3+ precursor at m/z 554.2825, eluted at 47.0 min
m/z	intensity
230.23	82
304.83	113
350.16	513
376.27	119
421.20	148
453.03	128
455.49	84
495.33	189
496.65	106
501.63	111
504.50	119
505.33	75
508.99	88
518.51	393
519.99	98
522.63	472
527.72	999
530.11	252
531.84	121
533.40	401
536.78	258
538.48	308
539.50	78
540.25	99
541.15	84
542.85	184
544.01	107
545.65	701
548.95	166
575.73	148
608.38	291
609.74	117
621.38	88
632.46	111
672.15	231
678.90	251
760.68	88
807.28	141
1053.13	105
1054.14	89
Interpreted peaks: 304.83 (b3++), 421.20 (y6++), 495.33 (b2), 527.72 (y8++), 542.85 (b7++), 608.38 (b3)
Best match: [TMT6plex]-QHIPDTYLC[Carbamidomethyl]ER
Confidence: very likely
Mods: a TMT 6/10/11-plex tag on the N-terminus and carbamidomethylation on C9
Theoretical neutral mass: 1659.8242 Da
Mass error: +0.9 ppm
Matched intensity: 23%
Bond coverage: 4 of 10
Residues whose order the peaks leave open: Q1-H2, P4-D5, T6-Y7, L8-R11

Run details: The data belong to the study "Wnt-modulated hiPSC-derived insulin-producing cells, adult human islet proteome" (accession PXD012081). Derived from Homo sapiens. The sample: run type: fraction series; material: hiPSC-derived pancreatic endocrine cells and adult pancreatic islets (mixed in TMT pool); extract: basic pH reversed-phase peptide fraction. Proteins were digested with trypsin. Instrument = Orbitrap Fusion; fragmentation = CID. Fragments were measured at unit resolution, so match them within 0.5 m/z.